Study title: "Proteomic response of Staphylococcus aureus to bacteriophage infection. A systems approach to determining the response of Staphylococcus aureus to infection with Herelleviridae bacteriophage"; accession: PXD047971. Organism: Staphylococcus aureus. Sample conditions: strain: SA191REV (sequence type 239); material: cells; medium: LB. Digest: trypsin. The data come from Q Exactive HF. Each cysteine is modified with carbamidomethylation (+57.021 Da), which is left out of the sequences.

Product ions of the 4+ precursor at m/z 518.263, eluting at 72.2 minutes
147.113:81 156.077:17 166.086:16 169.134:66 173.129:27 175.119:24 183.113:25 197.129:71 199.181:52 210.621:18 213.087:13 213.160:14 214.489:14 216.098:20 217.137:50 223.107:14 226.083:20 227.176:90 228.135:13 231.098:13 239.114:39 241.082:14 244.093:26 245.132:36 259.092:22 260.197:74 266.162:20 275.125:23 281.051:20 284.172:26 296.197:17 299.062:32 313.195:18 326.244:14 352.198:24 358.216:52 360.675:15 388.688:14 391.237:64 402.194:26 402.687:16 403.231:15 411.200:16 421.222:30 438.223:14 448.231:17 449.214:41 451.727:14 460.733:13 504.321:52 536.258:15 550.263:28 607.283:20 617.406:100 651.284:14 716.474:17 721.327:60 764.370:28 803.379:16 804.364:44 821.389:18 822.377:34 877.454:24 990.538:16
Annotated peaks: 147.113 (y1 +K), 284.172 (y2 +H), 536.258 (y4 +DH), 651.284 (y5 +D), 764.370 (y6 +L), 877.454 (y7 +I), 990.538 (y8 +I), 228.135 (b2 +LN), 266.162 (y2-H2O)
Proposed peptide: LNEENEITHIILDDHHK
Confidence: strong
Modifications: none | Molecular formula: C89H140N26O31 | Monoisotopic mass: 2069.0178 Da | Intensity explained: 12% | Cleavages seen: 8 of 16 | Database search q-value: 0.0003 | Protein: Putative zinc metalloprotease SAV1262 (SAV1262, P63332) | Protein positions: 90-106 | Protein's organism: Staphylococcus aureus | Observed mass: 2069.023 Da